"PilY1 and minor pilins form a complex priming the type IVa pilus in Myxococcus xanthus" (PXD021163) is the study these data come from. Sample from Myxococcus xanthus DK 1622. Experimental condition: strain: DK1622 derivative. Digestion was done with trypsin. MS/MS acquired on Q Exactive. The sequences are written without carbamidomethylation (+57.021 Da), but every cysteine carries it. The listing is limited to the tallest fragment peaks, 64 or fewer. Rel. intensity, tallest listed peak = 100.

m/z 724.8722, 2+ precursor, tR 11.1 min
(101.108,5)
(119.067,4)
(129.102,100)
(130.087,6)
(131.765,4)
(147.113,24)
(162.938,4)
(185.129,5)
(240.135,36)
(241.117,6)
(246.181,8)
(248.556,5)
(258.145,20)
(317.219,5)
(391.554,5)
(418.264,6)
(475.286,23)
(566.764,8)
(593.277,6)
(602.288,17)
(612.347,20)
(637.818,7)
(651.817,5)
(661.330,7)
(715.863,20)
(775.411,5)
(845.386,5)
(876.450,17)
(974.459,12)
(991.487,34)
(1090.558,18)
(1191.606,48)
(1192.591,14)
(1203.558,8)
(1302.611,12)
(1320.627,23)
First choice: KETVDTYHGTAVK, high, 99%
Modified residues: none
Theoretical neutral mass: 1447.7307 Da
Precursor error: -0.6 ppm
Bonds covered: 12 of 12
From protein: prolyl oligopeptidase (MXAN_3129, Q1D7P1)
Taxon: Myxococcus xanthus
Neutral mass: 1447.730 Da
Order not shown by the fragments: none
Assignments:
| m/z | ion |
|---|---|
| 101.11 | a_1 |
| 129.10 | y_1-H2O |
| 130.09 | y_1-NH3 |
| 147.11 | y_1 |
| 240.14 | b_2-H2O |
| 241.12 | b_2-NH3 |
| 246.18 | y_2 |
| 258.15 | b_2 |
| 317.22 | y_3 |
| 418.26 | y_4 |
| 475.29 | y_5 |
| 566.76 | b_10^2 |
| 593.28 | b_11-H2O^2 |
| 602.29 | b_11^2 |
| 612.35 | y_6 |
| 651.82 | b_12^2 |
| 715.86 | prec-H2O^2 |
| 775.41 | y_7 |
| 876.45 | y_8 |
| 974.46 | b_8 |
| 991.49 | y_9 |
| 1090.56 | y_10 |
| 1191.61 | y_11 |
| 1203.56 | b_11 |
| 1302.61 | b_12 |
| 1320.63 | y_12 |